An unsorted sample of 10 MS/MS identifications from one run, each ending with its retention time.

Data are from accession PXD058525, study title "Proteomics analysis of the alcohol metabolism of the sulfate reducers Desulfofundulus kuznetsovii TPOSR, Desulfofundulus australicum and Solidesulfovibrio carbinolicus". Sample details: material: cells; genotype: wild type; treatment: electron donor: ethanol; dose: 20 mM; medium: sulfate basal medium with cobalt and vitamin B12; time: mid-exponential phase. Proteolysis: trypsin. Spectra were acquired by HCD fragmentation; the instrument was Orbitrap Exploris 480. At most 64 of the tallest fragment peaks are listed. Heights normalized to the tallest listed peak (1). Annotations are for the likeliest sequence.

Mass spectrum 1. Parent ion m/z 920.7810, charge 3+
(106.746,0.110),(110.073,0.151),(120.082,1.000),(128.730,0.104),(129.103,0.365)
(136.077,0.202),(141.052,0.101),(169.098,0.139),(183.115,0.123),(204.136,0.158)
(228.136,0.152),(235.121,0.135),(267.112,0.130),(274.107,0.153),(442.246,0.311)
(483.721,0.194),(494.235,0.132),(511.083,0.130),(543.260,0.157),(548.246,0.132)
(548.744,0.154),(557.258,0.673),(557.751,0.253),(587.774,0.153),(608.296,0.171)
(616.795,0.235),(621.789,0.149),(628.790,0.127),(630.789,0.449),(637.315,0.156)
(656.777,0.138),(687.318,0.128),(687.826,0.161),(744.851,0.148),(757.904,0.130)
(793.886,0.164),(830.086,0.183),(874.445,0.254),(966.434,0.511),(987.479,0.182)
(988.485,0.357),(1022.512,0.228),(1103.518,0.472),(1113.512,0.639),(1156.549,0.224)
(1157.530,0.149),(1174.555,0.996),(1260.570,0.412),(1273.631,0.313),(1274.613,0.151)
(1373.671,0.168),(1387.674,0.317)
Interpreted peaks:
204.136: y2 +GK
442.246: y4 +HT
874.445: y8
988.485: y9 +N
1103.518: y10 +D
1174.555: y11 +A
587.774: y11^2
1273.631: y12 +V
637.315: y12^2
1387.674: y13 +N
274.107: b3 +TGD
966.434: b10
483.721: b10^2
1113.512: b11 +F
557.258: b11^2
1260.570: b12 +F
630.789: b12^2
1373.671: b13 +I
687.318: b13^2
793.886: b15^2 +NV
129.103: y1-18
543.260: y10-18^2
1156.549: y11-18
1157.530: y11-17
628.790: y12-17^2
548.246: b11-18^2
548.744: b11-17^2
621.789: b12-18^2
228.136: internal IN
235.121: internal PH
494.235: internal PHSAT
110.073: imm. H
120.082: imm. F
Sequence: TGDPHSATAQFFINVADNGFLDHTGK, secure, 99%
RT (min): 37.4

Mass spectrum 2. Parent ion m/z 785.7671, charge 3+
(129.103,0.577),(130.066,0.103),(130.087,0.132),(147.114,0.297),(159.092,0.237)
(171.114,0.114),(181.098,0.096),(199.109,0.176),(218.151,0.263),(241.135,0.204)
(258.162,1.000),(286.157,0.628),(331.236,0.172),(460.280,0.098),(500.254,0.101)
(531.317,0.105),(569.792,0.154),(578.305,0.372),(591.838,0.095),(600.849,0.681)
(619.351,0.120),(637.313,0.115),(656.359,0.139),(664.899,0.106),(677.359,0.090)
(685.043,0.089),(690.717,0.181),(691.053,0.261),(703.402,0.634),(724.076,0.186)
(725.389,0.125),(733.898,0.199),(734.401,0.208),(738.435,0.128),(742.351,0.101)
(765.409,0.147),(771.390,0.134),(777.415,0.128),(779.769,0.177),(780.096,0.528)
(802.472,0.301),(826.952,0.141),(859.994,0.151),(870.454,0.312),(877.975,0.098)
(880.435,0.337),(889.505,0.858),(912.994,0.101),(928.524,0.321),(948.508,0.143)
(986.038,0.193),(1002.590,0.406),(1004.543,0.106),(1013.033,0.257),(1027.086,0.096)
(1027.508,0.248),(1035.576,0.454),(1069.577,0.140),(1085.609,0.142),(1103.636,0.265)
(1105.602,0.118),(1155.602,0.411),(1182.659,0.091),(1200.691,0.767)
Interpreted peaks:
147.114: y1 +K
218.151: y2 +A
331.236: y3 +L
460.280: y4 +E
531.317: y5 +A
703.402: y7 +TA
802.472: y8 +V
889.505: y9 +S
1002.590: y10 +L
1103.636: y11 +T
1200.691: y12 +P
600.849: y12^2
664.899: y13^2 +K
738.435: y14^2 +F
859.994: y16^2 +KD
928.524: y17^2 +H
986.038: y18^2 +D
1035.576: y19^2 +V
690.717: y19^3
286.157: b2 +WV
500.254: b4 +VD
637.313: b5 +H
765.409: b6 +K
880.435: b7 +D
1027.508: b8 +F
1155.602: b9 +K
578.305: b9^2
677.359: b11^2 +PT
733.898: b12^2 +L
777.415: b13^2 +S
826.952: b14^2 +V
912.994: b16^2 +TA
948.508: b17^2 +A
1013.033: b18^2 +E
1069.577: b19^2 +L
129.103: y1-18
130.087: y1-17
591.838: y12-18^2
569.792: b9-17^2
725.389: b12-17^2
258.162: a2
779.769: parent-18^3
780.096: parent-17^3
171.114: internal PT-28
181.098: internal PT-18
199.109: internal PT
159.092: imm. W
691.053: y19^3 13C
734.401: b12^2 13C
Sequence: WVVDHKDFKPTLSVTAAELAK, secure, 99%
RT (min): 26.5

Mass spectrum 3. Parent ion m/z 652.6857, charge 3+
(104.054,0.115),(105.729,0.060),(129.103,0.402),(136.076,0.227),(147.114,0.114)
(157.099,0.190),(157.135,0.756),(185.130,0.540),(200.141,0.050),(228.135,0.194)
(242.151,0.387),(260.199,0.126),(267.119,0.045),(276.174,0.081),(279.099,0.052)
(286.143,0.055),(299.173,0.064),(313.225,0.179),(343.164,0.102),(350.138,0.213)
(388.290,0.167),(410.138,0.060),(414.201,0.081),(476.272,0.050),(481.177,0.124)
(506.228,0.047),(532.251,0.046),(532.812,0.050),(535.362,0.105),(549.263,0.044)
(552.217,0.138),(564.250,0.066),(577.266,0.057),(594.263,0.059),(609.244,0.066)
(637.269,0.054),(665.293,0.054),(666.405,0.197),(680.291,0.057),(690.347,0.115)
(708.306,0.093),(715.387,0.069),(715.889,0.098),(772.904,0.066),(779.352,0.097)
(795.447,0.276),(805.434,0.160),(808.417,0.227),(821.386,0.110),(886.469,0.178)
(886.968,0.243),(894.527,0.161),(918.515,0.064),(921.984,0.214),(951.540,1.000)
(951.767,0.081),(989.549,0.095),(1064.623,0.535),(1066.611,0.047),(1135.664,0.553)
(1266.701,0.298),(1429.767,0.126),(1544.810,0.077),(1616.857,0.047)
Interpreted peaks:
147.114: y1 +K
260.199: y2 +I
388.290: y3 +K
535.362: y4 +F
666.405: y5 +M
795.447: y6 +E
894.527: y7 +V
951.540: y8 +G
476.272: y8^2
1064.623: y9 +L
532.812: y9^2
1135.664: y10 +A
1266.701: y11 +M
1429.767: y12 +Y
715.387: y12^2
1544.810: y13 +D
772.904: y13^2
808.417: y14^2 +A
886.469: y16^2 +GV
921.984: y17^2 +A
185.130: b2 +IA
242.151: b3 +G
690.347: b7
821.386: b8 +M
129.103: y1-18
157.135: a2
157.099: internal GV
228.135: internal AGV
276.174: internal FK
279.099: internal DY
286.143: internal VAD
299.173: internal AGVA
343.164: internal GVAD
350.138: internal ADY
410.138: internal DYM
481.177: internal ADYM
104.054: imm. M
136.076: imm. Y
715.889: y12^2 13C
886.968: y16^2 13C
Sequence: IAGVADYMALGVEMFKIK, secure, 99%
RT (min): 46.9

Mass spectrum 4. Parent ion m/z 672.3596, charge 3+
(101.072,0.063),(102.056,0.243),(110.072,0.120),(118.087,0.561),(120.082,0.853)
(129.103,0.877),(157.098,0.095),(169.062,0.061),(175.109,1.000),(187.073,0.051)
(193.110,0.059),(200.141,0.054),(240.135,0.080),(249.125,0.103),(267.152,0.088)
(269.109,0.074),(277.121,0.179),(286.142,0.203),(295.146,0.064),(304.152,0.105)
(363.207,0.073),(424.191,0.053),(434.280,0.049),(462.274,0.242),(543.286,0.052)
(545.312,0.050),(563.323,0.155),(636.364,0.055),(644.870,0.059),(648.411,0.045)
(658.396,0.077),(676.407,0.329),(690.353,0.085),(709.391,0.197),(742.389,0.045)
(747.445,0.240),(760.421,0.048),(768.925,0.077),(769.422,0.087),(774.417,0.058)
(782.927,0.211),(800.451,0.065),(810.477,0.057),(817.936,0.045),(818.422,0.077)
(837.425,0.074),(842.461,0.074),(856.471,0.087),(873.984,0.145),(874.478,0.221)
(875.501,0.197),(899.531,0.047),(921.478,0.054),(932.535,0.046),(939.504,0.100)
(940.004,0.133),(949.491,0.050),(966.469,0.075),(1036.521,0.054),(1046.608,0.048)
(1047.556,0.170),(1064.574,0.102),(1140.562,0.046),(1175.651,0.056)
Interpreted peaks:
118.087: y1 +V
175.109: y2 +G
304.152: y3 +E
1140.562: y10
200.141: b2 +KA
363.207: b3 +Y
462.274: b4 +V
563.323: b5 +T
676.407: b6 +L
747.445: b7 +A
875.501: b8 +Q
932.535: b9 +G
1047.556: b10 +D
1175.651: b11 +K
644.870: b12^2 +I
709.391: b13^2 +E
782.927: b14^2 +F
856.471: b15^2 +F
949.491: b17^2 +EG
157.098: y2-18
286.142: y3-18
817.936: y15-18^2
818.422: y15-17^2
545.312: b5-18
658.396: b6-18
636.364: b12-17^2
774.417: b14-17^2
434.280: a4
648.411: a6
169.062: internal EG-18
187.073: internal EG
249.125: internal EF-28
267.152: internal FF-28
277.121: internal EF
295.146: internal FF
424.191: internal EFF
101.072: imm. Q
102.056: imm. E
120.082: imm. F
Sequence: KAYVTLAQGDKIEFFEGV, secure, 99%
RT (min): 33.4

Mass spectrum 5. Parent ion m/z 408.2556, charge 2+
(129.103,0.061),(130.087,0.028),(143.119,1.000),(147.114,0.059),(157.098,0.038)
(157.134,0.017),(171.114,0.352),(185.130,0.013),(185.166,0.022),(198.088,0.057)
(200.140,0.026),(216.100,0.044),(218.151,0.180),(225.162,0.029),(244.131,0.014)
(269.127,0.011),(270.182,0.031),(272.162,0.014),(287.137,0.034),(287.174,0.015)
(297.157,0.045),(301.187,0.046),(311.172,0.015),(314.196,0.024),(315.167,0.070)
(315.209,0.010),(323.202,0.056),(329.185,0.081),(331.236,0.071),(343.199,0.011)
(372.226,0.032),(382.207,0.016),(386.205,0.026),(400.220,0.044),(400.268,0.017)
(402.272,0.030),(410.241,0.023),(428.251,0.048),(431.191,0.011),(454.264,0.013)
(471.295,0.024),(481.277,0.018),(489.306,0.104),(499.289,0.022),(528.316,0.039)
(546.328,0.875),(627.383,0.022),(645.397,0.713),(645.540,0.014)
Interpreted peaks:
147.114: y1 +K
218.151: y2 +A
331.236: y3 +I
402.272: y4 +A
489.306: y5 +S
546.328: y6 +G
645.397: y7 +V
323.202: y7^2
171.114: b2 +GL
270.182: b3 +V
129.103: y1-18
130.087: y1-17
200.140: y2-18
471.295: y5-18
528.316: y6-18
627.383: y7-18
314.196: y7-18^2
143.119: a2
157.098: internal VG
157.134: internal AI-28
185.130: internal AI
198.088: internal GSA-18
216.100: internal GSA
244.131: internal VGS
272.162: internal SAI
315.167: internal VGSA
329.185: internal GSAI
343.199: internal SAIA
Sequence: GLVGSAIAK, secure, 99%
RT (min): 14.5

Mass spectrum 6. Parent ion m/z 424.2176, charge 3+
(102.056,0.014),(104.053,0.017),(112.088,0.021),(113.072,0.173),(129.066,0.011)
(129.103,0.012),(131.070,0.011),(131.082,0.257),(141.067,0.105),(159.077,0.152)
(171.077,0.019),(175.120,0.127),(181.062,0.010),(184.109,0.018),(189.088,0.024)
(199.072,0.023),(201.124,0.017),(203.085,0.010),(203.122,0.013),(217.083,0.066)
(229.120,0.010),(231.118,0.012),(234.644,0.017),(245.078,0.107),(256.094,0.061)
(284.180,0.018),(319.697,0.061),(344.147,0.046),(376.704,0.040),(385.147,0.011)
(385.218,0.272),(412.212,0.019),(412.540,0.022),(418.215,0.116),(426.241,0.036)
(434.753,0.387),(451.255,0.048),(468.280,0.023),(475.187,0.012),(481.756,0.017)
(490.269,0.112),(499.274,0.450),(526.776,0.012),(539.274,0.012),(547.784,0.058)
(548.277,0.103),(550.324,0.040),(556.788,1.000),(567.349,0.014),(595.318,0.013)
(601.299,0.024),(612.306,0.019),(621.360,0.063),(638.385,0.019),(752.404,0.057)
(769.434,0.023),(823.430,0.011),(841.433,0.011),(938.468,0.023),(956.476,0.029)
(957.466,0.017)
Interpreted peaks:
175.120: y1 +R
468.280: y3 +HR
234.644: y3^2
567.349: y4 +V
284.180: y4^2
638.385: y5 +A
319.697: y5^2
769.434: y6 +M
385.218: y6^2
434.753: y7^2 +V
499.274: y8^2 +E
556.788: y9^2 +D
159.077: b2 +GT
451.255: y3-17
550.324: y4-17
621.360: y5-17
752.404: y6-17
376.704: y6-17^2
426.241: y7-17^2
490.269: y8-18^2
547.784: y9-18^2
548.277: y9-17^2
141.067: b2-18
256.094: b3-18
131.082: a2
418.215: parent-18^3
189.088: internal TD-28
199.072: internal TD-18
201.124: internal EV-28
203.085: internal MA
203.122: internal VM-28
217.083: internal TD
229.120: internal EV
231.118: internal VM
245.078: internal DE
344.147: internal DEV
475.187: internal DEVM
102.056: imm. E
104.053: imm. M
112.088: imm. R-17
Sequence: GTDEVMAVHRR, secure, 99%
RT (min): 7.5

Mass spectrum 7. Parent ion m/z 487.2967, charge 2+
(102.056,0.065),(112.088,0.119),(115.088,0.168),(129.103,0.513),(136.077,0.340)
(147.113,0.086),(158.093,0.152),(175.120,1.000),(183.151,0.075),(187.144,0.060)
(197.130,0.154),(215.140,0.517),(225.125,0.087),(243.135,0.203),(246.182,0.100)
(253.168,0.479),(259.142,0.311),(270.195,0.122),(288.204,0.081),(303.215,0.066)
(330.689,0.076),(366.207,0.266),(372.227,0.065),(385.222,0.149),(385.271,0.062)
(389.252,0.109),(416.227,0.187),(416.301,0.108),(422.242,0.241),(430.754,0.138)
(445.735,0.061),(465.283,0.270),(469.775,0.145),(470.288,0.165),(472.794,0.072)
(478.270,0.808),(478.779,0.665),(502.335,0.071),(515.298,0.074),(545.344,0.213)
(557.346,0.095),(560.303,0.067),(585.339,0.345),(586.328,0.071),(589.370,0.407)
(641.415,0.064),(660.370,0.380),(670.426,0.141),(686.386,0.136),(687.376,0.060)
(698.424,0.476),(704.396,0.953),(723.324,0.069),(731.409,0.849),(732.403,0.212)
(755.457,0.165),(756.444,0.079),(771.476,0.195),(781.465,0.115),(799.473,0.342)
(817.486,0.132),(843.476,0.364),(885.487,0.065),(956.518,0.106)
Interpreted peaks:
175.120: y1 +R
389.252: y3 +LT
502.335: y4 +I
589.370: y5 +S
704.396: y6 +D
430.754: y7^2 +R
270.195: b2 +LR
385.222: b3 +D
585.339: b5 +SI
698.424: b6 +L
799.473: b7 +T
158.093: y1-17
259.142: y2-17
372.227: y3-17
686.386: y6-18
687.376: y6-17
843.476: y7-17
422.242: y7-17^2
253.168: b2-17
781.465: b7-18
557.346: a5
670.426: a6
771.476: a7
478.779: parent-17^2
187.144: internal LT-28
197.130: internal LT-18
215.140: internal LT
112.088: imm. R-17
Sequence: LRDSILTR, secure, 99%
RT (min): 13.0

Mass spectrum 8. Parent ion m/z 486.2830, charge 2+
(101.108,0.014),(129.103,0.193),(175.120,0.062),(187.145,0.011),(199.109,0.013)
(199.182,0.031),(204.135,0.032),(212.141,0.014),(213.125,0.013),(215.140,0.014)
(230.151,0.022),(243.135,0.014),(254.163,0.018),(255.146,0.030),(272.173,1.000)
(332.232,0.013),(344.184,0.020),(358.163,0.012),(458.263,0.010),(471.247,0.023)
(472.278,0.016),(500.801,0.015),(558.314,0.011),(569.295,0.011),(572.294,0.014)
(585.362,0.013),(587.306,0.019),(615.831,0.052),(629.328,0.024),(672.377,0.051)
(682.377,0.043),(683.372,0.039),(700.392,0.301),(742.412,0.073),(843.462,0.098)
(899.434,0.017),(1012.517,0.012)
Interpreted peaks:
175.120: y1 +R
272.173: y2 +P
629.328: y5 +ELD
742.412: y6 +L
843.462: y7 +T
230.151: b2 +KT
472.278: b4 +LE
585.362: b5 +L
700.392: b6 +D
254.163: y2-18
255.146: y2-17
212.141: b2-18
213.125: b2-17
682.377: b6-18
101.108: a1
187.145: internal TL-28
215.140: internal TL
243.135: internal LE
344.184: internal TLE
358.163: internal ELD
471.247: internal LELD
Sequence: KTLELDPR, secure, 99%
RT (min): 12.4

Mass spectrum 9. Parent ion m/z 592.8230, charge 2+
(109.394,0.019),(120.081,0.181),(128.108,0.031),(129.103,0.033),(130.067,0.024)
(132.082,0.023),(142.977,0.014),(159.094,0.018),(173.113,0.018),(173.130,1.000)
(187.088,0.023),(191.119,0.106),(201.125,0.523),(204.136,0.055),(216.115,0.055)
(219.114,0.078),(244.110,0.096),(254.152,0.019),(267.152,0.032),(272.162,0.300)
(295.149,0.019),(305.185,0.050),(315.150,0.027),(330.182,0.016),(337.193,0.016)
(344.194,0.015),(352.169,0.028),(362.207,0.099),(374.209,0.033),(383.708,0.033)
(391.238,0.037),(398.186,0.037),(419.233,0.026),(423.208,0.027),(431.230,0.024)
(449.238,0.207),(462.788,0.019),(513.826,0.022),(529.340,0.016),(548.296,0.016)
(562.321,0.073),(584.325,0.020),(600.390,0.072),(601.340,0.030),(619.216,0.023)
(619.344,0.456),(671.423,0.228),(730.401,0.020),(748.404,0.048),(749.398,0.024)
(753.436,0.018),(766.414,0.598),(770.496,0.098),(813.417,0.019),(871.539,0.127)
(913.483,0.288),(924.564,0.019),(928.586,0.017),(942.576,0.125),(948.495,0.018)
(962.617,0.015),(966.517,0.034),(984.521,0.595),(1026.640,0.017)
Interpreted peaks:
204.136: y2 +GK
305.185: y3 +T
362.207: y4 +G
449.238: y5 +S
562.321: y6 +L
619.344: y7 +G
766.414: y8 +F
383.708: y8^2
913.483: y9 +F
984.521: y10 +A
201.125: b2 +SI
272.162: b3 +A
419.233: b4 +F
129.103: y1-18
344.194: y4-18
431.230: y5-18
601.340: y7-18
748.404: y8-18
966.517: y10-18
254.152: b3-18
548.296: b5-18
173.130: a2
391.238: a4
191.119: internal AF-28
219.114: internal AF
352.169: internal FFG
423.208: internal AFFG
120.081: imm. F
Sequence: SIAFFGLSGTGK, secure, 99%
Further peaks fit a co-eluting peptide: GWATVAALQLR [z=2] - b2 244.110, b3 315.150, y5 600.390, y6 671.423, y7 770.496, y8 871.539, y9 942.576
RT (min): 32.7

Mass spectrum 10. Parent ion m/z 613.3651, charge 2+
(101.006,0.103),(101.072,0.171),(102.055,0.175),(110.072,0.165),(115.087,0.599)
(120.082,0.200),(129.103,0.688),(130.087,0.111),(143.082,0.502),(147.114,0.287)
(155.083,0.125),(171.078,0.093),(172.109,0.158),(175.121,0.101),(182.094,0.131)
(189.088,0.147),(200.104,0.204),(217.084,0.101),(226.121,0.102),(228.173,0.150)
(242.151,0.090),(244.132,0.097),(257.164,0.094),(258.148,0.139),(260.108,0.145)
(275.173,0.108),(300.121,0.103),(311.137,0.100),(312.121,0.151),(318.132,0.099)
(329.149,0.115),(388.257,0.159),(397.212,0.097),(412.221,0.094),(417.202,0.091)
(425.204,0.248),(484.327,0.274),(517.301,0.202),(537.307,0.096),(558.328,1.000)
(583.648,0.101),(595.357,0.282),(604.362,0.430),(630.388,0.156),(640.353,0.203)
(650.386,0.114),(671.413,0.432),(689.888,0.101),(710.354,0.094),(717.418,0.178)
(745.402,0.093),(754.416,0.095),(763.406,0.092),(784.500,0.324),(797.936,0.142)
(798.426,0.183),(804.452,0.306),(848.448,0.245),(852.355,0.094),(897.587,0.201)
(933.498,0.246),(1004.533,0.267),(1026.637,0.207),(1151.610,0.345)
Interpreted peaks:
147.114: y1 +K
558.328: y5
671.413: y6 +L
784.500: y7 +L
897.587: y8 +L
1026.637: y9 +E
200.104: b2 +QA
329.149: b3 +E
129.103: y1-18
130.087: y1-17
228.173: y2-18
182.094: b2-18
311.137: b3-18
312.121: b3-17
425.204: b4-17
537.307: b5-18
650.386: b6-18
101.072: a1
172.109: a2
604.362: parent-18^2
412.221: internal PQSV
102.055: imm. E
Sequence: QAELLLPQSVK, secure, 99%
Further peaks fit a co-eluting peptide: AATSEVKFAESSLELQK [z=3] - b2 143.082, b3 244.132, y2 275.173, y3 388.257, y4 517.301, y5 630.388, y6 717.418, y7 804.452, y8 933.498, y9 1004.533, y10 1151.610
RT (min): 25.3